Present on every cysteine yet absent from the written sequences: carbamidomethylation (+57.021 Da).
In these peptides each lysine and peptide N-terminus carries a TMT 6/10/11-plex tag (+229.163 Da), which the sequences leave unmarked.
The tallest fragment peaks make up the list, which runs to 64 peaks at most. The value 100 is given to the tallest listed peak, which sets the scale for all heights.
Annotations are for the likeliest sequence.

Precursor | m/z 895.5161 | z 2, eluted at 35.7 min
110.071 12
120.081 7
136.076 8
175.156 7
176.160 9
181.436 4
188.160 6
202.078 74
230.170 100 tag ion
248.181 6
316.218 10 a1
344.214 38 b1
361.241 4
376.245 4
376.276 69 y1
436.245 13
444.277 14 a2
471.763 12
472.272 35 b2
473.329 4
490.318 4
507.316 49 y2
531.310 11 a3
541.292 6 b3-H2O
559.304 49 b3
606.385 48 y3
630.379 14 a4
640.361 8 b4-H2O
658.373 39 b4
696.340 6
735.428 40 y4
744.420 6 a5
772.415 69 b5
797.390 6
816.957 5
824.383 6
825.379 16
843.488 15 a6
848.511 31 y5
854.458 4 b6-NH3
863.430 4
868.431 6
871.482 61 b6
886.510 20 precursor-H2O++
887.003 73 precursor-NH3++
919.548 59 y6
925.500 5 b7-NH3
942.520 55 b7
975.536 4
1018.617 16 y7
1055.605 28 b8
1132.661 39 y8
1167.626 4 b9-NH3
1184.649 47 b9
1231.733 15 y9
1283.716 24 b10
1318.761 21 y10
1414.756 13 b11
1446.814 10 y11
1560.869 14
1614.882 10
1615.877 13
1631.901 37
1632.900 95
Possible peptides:
* NQSVNVALEVMK: 0.99
Modifications: only the fixed ones
Molecular formula: C72[13C]8H138N18[15N]2O23S
Theoretical neutral mass: 1789.0173 Da
Matched intensity: 74%
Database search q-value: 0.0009
Observed mass: 1789.018 Da
Stretches of unproven order: none

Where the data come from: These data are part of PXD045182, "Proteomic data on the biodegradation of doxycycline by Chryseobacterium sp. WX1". Species: Chryseobacterium sp. P567. Experimental condition: strain: WX1; material: cells; time: 24 h; medium: doxycycline degradation medium. Enzyme: trypsin. Fragmentation was carried out by HCD, with Orbitrap Exploris 480 as the instrument.